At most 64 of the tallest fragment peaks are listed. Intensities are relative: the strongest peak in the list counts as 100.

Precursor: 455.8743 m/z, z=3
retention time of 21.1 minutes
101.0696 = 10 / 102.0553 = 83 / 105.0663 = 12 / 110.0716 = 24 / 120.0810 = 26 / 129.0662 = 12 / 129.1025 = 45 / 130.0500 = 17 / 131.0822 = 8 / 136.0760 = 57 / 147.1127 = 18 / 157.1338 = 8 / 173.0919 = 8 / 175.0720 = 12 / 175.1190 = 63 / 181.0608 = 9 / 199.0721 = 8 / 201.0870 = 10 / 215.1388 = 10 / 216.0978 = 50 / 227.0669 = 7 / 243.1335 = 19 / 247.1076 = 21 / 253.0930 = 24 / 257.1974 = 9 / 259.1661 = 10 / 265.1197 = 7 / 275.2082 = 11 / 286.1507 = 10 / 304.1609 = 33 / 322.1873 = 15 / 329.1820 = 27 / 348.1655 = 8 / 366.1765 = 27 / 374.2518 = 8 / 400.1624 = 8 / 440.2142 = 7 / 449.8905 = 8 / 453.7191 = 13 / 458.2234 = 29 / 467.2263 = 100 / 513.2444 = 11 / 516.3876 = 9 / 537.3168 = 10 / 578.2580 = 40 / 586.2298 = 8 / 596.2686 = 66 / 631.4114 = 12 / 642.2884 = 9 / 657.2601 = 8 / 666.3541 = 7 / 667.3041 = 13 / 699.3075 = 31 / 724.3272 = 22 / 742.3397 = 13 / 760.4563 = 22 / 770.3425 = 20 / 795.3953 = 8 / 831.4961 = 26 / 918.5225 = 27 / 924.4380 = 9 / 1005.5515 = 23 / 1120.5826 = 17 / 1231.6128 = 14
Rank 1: LDHFEGAEYER
Confidence in the match: secure
PTMs: none; Theoretical neutral mass: 1364.5997 Da; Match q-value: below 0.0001
Ions assigned: internal GA-CO = 101.07, immonium E = 102.06, immonium H = 110.07, immonium F = 120.08, internal GA = 129.07, immonium Y = 136.08, internal AE-CO = 173.09, y1+ = 175.12, internal AE = 201.09, internal DH = 253.09, y2-H2O+ = 286.15, y2+ = 304.16, b3-H2O+ = 348.17, b3+ = 366.18, internal DHF = 400.16, y3+ = 467.23, b4+ = 513.24, y4-H2O+ = 578.26, y4+ = 596.27, b5+ = 642.29, y5+ = 667.30, b6+ = 699.31, y6+ = 724.33, b7+ = 770.34

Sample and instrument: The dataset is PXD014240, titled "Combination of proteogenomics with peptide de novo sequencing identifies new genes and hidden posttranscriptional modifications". Material from Sordaria macrospora was analysed. Recorded for this sample: strain: R19027 (wild type); genotype: wild type; genome: PRJNA391581; material: mycelium; time: 7 days; medium: BMM liquid medium; method: trypsin digestion, pH 8. The proteins were cleaved with trypsin.